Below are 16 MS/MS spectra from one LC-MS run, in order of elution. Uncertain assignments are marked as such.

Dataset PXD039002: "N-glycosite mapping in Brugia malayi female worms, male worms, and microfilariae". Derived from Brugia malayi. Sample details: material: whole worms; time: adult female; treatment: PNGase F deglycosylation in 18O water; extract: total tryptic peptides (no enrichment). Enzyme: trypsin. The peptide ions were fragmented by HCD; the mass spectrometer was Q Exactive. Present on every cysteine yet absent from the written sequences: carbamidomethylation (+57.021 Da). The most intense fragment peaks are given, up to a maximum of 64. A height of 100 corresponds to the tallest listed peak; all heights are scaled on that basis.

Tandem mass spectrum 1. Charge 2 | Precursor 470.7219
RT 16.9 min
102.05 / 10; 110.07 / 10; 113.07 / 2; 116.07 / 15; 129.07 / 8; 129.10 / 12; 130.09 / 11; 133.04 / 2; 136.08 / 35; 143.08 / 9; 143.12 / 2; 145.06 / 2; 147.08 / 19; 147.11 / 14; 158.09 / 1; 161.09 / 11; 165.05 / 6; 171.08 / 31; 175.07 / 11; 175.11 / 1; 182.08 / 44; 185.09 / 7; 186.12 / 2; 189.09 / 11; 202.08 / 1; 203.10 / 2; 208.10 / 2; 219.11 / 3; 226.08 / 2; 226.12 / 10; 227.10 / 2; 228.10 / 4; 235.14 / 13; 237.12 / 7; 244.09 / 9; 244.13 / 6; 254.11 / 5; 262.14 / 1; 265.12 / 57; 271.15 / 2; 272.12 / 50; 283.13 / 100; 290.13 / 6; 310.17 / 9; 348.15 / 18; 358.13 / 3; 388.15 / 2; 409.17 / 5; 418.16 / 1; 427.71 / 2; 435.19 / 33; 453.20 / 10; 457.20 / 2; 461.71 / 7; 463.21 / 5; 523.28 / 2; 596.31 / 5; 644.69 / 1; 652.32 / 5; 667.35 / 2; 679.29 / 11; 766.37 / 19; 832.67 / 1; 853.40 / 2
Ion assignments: y1 +K = 147.11, y2 +Y = 310.17, y4 +NV = 523.28, y5 +E = 652.32, y6 +N = 766.37, y7 +S = 853.40, b2 +SS = 175.07, b4 +NE = 418.16, y1-H2O = 129.10, y1-NH3 = 130.09, a2 = 147.08, parent-H2O 2+ = 461.71, immonium E = 102.05, immonium Y = 136.08
Possible sequences:
1) SSNENVYK, probability 95%
Chemical formula: C39H61N11O16
Bond coverage: 6 of 7
Protein: mannose-6-phosphate isomerase (Bm13978, A0A4E9EY54)
Protein positions: 197-204
Protein's organism: Brugia malayi

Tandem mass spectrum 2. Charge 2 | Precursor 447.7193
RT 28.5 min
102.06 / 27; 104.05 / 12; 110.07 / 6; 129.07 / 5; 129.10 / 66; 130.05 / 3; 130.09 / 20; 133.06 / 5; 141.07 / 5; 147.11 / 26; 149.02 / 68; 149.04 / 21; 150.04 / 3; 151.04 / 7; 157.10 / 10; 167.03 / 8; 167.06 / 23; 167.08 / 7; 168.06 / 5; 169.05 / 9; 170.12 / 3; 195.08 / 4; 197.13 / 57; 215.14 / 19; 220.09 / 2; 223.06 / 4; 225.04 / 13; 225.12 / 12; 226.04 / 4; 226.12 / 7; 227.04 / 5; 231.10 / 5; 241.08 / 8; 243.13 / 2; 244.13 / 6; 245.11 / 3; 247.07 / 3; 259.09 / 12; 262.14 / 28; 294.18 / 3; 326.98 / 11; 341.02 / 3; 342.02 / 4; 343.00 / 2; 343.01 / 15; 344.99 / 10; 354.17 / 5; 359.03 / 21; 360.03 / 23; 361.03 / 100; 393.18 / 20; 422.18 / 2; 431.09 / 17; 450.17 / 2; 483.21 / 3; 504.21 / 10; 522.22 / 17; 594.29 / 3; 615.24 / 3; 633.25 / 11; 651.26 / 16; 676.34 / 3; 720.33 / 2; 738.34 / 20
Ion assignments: y1 +K = 147.11, y2 +F = 294.18, y5 +ADN = 594.29, y7 +GS = 738.34, b2 +GV = 157.10, y1-NH3 = 130.09, y7-H2O = 720.33, a2 = 129.10
Possible sequences:
1) GVGSADNFK, probability 65%

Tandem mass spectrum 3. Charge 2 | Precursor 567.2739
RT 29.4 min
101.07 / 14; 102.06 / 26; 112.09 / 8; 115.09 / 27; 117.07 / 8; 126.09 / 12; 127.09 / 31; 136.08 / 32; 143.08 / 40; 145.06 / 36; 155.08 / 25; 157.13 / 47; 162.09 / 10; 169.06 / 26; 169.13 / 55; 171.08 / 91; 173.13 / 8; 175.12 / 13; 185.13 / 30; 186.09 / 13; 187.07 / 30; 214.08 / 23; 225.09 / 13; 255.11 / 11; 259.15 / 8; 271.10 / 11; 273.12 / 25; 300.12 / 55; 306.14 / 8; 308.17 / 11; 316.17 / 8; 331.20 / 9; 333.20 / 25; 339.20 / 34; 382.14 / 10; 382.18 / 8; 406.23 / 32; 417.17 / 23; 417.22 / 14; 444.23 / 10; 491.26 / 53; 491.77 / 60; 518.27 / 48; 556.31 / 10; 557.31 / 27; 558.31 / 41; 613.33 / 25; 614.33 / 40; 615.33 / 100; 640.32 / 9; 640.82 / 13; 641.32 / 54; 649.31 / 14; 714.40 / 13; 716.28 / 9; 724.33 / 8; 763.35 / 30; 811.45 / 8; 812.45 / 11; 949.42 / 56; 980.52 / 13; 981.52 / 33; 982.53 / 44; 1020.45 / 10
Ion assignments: y1 +R = 175.12, y4 +GAN = 417.22, y5 +T = 518.27, y6 +M = 649.31, y7 +N = 763.35, y7 2+ = 382.18, y9 +GE = 949.42, y10 +A = 1020.45, b2 +LA = 185.13, a2 = 157.13, immonium E = 102.06, immonium R-NH3 = 112.09
Possible sequences:
1) LAGENMTGANR, probability 95%
Chemical formula: C44H76N16O17S
Bond coverage: 7 of 10
Protein: BMA-WAH-1 (bma-wah-1, A0A0K0JQ16)
Protein positions: 567-577
Protein's organism: Brugia malayi

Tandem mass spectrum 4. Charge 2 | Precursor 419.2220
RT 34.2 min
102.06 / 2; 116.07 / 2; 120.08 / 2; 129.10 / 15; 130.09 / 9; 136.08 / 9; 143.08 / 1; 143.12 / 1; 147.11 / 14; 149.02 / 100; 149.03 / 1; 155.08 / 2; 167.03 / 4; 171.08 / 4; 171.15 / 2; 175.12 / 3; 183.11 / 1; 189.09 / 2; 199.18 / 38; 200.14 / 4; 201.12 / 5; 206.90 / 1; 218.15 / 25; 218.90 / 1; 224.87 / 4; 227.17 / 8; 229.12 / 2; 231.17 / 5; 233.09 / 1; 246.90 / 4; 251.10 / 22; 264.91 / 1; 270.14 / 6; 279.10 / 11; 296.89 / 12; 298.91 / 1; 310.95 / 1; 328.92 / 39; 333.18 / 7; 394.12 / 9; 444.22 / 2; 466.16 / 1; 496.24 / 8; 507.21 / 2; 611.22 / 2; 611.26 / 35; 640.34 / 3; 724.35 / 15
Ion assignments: y1 +K = 147.11, y2 +A = 218.15, y3 +D = 333.18, y4 +Y = 496.24, y5 +D = 611.26, y6 +I = 724.35, b2 +II = 227.17, y1-H2O = 129.10, y1-NH3 = 130.09, y2-H2O = 200.14, y2-NH3 = 201.12, a2 = 199.18, int. DYD = 394.12, int. IDYD = 507.21, immonium Y = 136.08
Possible sequences:
1) IIDYDAK, probability 99%
Chemical formula: C38H60N8O13
Bond coverage: 6 of 6

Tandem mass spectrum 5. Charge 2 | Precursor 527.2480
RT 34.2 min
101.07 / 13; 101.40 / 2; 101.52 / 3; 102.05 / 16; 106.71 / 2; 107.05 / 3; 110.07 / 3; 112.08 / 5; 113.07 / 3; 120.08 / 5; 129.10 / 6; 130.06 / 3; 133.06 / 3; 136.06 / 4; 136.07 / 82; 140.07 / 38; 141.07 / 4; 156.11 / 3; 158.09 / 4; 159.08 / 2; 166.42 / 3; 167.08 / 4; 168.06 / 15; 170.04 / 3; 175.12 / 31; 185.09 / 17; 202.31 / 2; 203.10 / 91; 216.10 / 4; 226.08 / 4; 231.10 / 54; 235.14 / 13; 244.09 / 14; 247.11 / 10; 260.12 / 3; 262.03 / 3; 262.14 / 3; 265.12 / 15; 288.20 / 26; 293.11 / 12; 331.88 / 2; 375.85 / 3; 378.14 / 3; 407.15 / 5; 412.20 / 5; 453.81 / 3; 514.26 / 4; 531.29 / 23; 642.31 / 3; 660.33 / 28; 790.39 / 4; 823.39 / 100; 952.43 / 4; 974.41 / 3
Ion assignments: y1 +R = 175.12, y2 +I = 288.20, y4 +NE = 531.29, y5 +E = 660.33, y6 +Y = 823.39, y6 2+ = 412.20, y7 +E = 952.43, b2 +TE = 231.10, y1-NH3 = 158.09, y4-NH3 = 514.26, y5-H2O = 642.31, a2 = 203.10, int. EN-CO = 216.10, int. EN-H2O = 226.08, int. EN = 244.09, int. EY-CO = 265.12, int. EY = 293.11, int. YEN = 407.15, immonium E = 102.05, immonium Y = 136.07
Possible sequences:
1) TEYENEIR, probability 95%
Chemical formula: C44H68N12O18
Bond coverage: 6 of 7
Protein: Calponin-homology (CH) domain-containing protein (Bm7639, A0A4E9FH07)
Protein positions: 1383-1390
Protein's organism: Brugia malayi

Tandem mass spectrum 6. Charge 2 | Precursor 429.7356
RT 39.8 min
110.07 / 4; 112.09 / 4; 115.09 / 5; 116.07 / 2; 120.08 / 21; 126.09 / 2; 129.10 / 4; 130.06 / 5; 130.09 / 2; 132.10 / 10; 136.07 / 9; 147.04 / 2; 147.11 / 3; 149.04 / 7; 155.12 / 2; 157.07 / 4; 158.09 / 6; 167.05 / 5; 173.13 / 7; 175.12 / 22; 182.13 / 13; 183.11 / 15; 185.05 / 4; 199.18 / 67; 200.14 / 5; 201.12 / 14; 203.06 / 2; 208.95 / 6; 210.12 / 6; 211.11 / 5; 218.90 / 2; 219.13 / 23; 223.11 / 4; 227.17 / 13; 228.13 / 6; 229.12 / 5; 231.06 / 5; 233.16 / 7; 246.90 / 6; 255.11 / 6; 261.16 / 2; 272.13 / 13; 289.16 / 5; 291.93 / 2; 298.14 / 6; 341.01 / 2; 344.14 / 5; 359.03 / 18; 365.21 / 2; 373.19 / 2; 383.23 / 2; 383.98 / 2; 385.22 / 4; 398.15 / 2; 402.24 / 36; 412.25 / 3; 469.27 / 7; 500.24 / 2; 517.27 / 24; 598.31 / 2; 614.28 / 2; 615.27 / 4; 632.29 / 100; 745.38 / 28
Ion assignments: y1 +R = 175.12, y2 +N = 289.16, y3 +L = 402.24, y4 +D = 517.27, y5 +D = 632.29, y6 +I = 745.38, y6 2+ = 373.19, b2 +II = 227.17, y1-NH3 = 158.09, y2-NH3 = 272.13, y3-NH3 = 385.22, y4-NH3 = 500.24, y5-H2O = 614.28, y5-NH3 = 615.27, a2 = 199.18, int. LN-CO = 200.14, int. ID-CO = 201.12, int. DD-CO = 203.06, int. LN = 228.13, int. ID = 229.12, int. DD = 231.06, int. IDD = 344.14, immonium R-NH3 = 112.09
Possible sequences:
1) IIDDLNR, probability 95%
Chemical formula: C36H63N11O13
Bond coverage: 6 of 6
Protein: TAR DNA-binding protein 43 N-terminal domain-containing protein (Bm9363, A0A4E9F1C6)
Protein positions: 1769-1775
Protein's organism: Brugia malayi

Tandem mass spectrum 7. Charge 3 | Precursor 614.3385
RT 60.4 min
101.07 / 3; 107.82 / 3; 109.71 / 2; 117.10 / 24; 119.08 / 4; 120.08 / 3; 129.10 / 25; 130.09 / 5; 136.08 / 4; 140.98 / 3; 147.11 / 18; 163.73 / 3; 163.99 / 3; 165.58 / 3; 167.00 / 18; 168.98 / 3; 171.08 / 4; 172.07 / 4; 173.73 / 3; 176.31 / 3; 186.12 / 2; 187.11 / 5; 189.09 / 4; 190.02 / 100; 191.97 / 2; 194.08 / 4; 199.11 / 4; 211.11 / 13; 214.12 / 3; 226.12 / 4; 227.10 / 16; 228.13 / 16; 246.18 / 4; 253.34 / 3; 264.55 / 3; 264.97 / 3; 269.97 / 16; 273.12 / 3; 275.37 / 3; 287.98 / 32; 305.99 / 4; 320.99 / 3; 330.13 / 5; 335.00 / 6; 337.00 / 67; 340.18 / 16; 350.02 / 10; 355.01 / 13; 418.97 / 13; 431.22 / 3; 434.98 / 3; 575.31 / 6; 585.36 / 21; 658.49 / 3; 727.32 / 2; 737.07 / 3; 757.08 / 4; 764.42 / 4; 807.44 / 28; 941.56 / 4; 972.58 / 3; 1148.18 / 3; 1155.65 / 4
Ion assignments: y1 +K = 147.11, y2 +V = 246.18, y5 +PEI = 585.36, y8 +DLK = 941.56, y10 +DV = 1155.65, y15 2+ = 807.44, b2 +VQ = 228.13, y1-H2O = 129.10, y1-NH3 = 130.09, b2-NH3 = 211.11, immonium Q = 101.07
Possible sequences:
1) VQSTGNVDVDLKPEIVK, probability 90%
Chemical formula: C80H137N21O28
Bond coverage: 6 of 16

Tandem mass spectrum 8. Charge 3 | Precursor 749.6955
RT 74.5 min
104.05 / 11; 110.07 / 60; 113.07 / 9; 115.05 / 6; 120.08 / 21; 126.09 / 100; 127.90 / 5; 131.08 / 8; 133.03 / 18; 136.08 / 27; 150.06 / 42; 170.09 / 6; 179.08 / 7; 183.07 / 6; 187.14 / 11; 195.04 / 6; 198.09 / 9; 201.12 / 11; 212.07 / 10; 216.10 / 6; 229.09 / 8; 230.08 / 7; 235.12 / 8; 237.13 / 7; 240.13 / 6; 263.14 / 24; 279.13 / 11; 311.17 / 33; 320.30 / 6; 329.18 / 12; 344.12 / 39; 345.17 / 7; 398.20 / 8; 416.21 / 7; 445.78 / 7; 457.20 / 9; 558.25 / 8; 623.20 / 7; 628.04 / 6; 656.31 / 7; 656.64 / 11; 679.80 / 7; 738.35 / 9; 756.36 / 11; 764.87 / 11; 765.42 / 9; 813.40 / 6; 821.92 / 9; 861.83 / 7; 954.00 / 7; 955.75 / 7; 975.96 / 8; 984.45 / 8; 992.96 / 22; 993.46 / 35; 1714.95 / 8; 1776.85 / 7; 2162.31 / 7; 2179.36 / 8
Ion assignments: -
Possible sequences: not identified

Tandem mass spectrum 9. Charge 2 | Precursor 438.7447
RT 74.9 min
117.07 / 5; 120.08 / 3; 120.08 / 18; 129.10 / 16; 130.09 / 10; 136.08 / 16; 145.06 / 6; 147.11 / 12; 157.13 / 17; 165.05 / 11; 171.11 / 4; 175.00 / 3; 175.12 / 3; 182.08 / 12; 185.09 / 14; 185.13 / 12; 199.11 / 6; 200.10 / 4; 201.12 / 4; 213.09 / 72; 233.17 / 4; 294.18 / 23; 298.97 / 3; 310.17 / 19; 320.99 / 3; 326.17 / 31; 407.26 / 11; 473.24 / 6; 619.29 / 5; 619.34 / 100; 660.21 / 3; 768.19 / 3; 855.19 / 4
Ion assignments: y1 +K = 147.11, y2 +F = 294.18, y3 +I = 407.26, y5 +PD = 619.34, y5 2+ = 310.17, b2 +SG = 145.06, y1-H2O = 129.10, y1-NH3 = 130.09, a2 = 117.07, int. GI = 171.11, int. PD-CO = 185.09, int. PD = 213.09, int. IPD = 326.17, int. PDIF = 473.24, immonium F = 120.08
Possible sequences:
1) SGIPDIFK, probability 85%
Chemical formula: C41H65N9O12
Bond coverage: 5 of 7
Protein: BMA-NRFL-1 (bma-nrfl-1, A0A0J9XTG2)
Protein positions: 231-238
Protein's organism: Brugia malayi

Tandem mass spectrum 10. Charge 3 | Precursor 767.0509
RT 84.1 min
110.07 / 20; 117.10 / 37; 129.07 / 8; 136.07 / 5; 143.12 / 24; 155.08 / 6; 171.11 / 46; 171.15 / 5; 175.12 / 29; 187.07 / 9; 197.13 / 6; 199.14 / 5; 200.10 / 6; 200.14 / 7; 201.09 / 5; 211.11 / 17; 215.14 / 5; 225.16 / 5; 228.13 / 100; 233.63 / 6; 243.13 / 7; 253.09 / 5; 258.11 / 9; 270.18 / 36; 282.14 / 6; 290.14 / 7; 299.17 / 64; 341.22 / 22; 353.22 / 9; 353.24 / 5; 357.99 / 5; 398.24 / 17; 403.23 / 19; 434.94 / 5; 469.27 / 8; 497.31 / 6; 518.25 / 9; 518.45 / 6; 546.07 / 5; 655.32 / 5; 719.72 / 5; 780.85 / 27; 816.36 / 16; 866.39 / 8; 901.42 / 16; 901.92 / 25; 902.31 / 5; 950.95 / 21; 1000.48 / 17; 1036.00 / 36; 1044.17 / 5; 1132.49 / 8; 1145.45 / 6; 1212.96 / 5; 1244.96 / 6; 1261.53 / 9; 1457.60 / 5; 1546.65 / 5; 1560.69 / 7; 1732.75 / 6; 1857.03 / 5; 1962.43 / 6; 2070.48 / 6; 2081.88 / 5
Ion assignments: -
Possible sequences: no reliable match

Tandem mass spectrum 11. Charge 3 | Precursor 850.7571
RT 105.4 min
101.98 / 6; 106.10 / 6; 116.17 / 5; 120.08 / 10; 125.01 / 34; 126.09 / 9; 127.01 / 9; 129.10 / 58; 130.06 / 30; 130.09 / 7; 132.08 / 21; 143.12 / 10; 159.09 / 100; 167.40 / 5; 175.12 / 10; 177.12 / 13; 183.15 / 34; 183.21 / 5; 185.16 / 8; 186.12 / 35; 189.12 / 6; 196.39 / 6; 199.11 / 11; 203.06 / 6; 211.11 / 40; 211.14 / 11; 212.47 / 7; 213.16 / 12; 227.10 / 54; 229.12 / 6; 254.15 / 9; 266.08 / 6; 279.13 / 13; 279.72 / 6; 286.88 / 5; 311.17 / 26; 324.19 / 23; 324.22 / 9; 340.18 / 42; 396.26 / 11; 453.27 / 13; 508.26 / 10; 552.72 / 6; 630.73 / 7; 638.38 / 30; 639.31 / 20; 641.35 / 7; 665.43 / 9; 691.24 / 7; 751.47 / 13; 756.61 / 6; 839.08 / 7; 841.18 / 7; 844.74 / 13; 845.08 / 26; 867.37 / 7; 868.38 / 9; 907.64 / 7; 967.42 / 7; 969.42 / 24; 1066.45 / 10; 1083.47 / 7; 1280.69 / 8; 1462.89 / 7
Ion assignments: -
Possible sequences: not identified

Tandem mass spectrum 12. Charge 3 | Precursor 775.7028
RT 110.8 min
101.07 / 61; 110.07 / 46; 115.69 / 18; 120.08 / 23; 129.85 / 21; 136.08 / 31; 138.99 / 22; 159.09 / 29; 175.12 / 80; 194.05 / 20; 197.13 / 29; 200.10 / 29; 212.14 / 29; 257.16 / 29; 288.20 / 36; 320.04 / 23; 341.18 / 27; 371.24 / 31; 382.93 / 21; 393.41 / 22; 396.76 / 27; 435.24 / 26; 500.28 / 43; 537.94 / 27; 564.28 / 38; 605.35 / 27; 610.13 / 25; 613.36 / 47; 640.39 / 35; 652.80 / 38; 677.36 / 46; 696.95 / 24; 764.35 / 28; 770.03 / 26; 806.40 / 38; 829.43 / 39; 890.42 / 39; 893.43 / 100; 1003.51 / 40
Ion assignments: -
Possible sequences: not identified

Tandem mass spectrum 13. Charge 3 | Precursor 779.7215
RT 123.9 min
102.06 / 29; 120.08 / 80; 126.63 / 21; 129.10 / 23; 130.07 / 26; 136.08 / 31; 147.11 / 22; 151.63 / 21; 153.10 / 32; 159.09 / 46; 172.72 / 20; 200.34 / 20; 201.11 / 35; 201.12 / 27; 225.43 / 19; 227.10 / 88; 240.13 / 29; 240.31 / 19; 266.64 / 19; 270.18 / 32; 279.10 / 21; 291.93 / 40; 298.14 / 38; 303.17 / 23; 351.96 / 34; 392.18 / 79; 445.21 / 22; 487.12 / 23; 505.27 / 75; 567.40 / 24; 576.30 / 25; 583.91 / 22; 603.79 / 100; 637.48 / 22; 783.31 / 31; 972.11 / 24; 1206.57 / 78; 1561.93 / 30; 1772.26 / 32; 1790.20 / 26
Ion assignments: y1 +K = 147.11, y5 = 576.30, y10 = 1206.57, y10 2+ = 603.79, b2 +YD = 279.10, b3 +L = 392.18, b4 +I = 505.27, y1-H2O = 129.10, int. IVG = 270.18, int. PEA = 298.14, int. PEAF = 445.21, immonium E = 102.06, immonium F = 120.08, immonium Y = 136.08, immonium W = 159.09
Possible sequences:
1) YDLIIVGEPMPEAFWTVNDK, probability 90%
Chemical formula: C109H161N23O32S
Bond coverage: 6 of 19
Protein: non-specific serine/threonine protein kinase (bma-unc-22, A0A0K0JSP5)
Protein positions: 1416-1435
Protein's organism: Brugia malayi

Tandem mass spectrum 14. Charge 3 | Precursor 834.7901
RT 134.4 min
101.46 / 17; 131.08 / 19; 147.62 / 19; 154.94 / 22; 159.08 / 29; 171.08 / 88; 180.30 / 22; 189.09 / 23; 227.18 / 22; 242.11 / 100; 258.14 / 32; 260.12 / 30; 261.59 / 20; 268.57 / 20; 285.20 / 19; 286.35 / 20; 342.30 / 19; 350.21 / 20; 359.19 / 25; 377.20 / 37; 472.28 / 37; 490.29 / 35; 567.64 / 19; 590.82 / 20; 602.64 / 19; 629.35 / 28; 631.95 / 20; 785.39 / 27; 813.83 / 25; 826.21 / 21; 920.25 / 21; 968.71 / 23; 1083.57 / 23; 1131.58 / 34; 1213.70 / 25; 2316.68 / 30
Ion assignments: y3 +TEK = 377.20, y4 +L = 490.29, y10 = 1131.58, b2 +TS = 189.09, b3 +A = 260.12, b4 +V = 359.19, b5 +L = 472.28, b12 = 1213.70, y2-H2O = 258.14, b2-H2O = 171.08, b3-H2O = 242.11, int. SA-CO = 131.08, int. SA = 159.08, int. LL = 227.18
Possible sequences:
1) TSAVLLSDTVLISAEGVNEILTEK, probability 90%
Chemical formula: C109H188N26O40
Bond coverage: 8 of 23
Protein: FACT complex subunit (Bma-spt-16, A0A4E9FUN8)
Protein positions: 400-423
Protein's organism: Brugia malayi

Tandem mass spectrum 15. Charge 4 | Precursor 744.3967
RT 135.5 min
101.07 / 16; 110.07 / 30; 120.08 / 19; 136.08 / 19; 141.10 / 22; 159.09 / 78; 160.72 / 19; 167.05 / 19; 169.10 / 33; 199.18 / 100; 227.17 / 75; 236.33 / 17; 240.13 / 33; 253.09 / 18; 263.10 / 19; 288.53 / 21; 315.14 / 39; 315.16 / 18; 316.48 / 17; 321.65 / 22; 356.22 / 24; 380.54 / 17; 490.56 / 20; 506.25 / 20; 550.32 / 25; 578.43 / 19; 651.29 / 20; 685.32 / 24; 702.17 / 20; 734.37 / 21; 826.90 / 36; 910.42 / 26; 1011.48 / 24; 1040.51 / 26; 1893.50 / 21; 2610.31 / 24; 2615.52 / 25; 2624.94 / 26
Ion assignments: y6 = 685.32, y8 +PQ = 910.42, y9 +T = 1011.48, y9 2+ = 506.25, y14 2+ = 826.90, b2 +LL = 227.17, b3 +E = 356.22, a2 = 199.18, int. WQ = 315.14, int. ISN = 315.16, immonium Q = 101.07, immonium H = 110.07, immonium W = 159.09
Possible sequences:
1) LLEISNLLNQLAWQVVETPQASEHNK, probability 60%

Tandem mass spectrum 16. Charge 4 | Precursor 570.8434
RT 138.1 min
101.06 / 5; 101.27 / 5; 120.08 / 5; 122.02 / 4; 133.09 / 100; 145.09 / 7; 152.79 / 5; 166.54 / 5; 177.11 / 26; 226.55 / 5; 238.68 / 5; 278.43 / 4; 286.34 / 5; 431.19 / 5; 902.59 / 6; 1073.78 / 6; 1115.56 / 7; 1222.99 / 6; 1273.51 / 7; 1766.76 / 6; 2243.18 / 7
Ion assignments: -
Possible sequences: unknown